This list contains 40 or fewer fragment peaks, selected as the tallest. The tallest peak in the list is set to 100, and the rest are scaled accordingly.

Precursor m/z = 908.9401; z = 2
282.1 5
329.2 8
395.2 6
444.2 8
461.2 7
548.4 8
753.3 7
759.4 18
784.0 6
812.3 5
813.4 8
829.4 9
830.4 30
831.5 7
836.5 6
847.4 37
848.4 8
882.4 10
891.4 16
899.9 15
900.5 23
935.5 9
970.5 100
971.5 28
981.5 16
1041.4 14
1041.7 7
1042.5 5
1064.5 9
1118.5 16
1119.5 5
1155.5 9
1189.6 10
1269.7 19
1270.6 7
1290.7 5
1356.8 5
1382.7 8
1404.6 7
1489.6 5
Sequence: SYALLNNAPGSDAVDGPR [0.90]
Mods: none
Calculated mass: 1815.8751 Da
Explained intensity: 64%
Backbone bonds with an ion: 8 of 17
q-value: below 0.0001
Protein: CASTOR/POLLUX/SYM8 ion channel conserved domain-containing protein (AB1Y20_005779, A0AB34J2Q7)
Location: 116-133
Residues whose order the peaks leave open: S1-Y2, A3-L4, P9-V14, G16-R18
Ion assignments: y10 (970.5); b8 (847.4); b8-NH3 (830.4); y10 isotope (971.5); y13 (1269.7); b7-NH3 (759.4); p-H2O^2+ (899.9); y11 (1041.4); b8-H2O (829.4); y12 (1155.5); b5 (548.4); y14 (1382.7); b8 isotope (848.4); y3 (329.2); y4 (444.2); b8-NH3 isotope (831.5); y13 isotope (1270.6); y16^2+ (784.0)

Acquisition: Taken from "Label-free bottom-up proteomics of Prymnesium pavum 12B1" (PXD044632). Species of origin: Prymnesium parvum. Conditions of this sample: strain: 12B1; material: lyophilized cell pellet; extract: tryptic peptides (urea/SDS lysate). Digestion: trypsin. Spectra were acquired by CID fragmentation; the instrument was Orbitrap Fusion. The fragment scans are low resolution (about ±0.5 m/z).